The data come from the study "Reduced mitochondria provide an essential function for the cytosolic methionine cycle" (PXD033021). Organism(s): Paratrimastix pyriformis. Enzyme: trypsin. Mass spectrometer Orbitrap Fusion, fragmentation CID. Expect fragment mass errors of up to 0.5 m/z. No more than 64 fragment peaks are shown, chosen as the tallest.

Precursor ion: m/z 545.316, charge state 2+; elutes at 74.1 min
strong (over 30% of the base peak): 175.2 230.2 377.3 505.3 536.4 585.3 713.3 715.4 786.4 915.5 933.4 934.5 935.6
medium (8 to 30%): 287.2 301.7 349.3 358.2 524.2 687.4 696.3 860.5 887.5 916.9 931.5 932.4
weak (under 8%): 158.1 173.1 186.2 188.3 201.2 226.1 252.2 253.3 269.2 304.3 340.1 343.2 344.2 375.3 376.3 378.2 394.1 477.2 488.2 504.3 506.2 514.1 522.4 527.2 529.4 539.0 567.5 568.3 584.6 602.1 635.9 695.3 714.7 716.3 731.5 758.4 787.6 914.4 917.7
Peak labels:
158.1  y1-NH3
175.2  y1
287.2  y2-NH3
304.3  y2
349.3  a1
358.2  y3-NH3
375.3  y3
377.3  b1
378.2  b1 13C
477.2  a2
505.3  b2
506.2  b2 13C
536.4  prec-H2O^2
568.3  y5-NH3
585.3  y5
687.4  a4
695.3  y6-H2O
696.3  y6-NH3
713.3  y6
715.4  b4
716.3  b4 13C
786.4  b5
787.6  b5 13C
887.5  a6
915.5  b6
Assignment: (tmt)-FQPLAER
Confidence: 99%
Modified residues: a TMT 6/10/11-plex tag on the N-terminus; Formula: C47[13C]4H81N12[15N]O13; Monoisotopic mass: 1088.6181 Da; Explained intensity: 63%; Bonds covered: 5 of 6; Measured neutral mass: 1088.617 Da; Order not fixed by the main ion series: P3-L4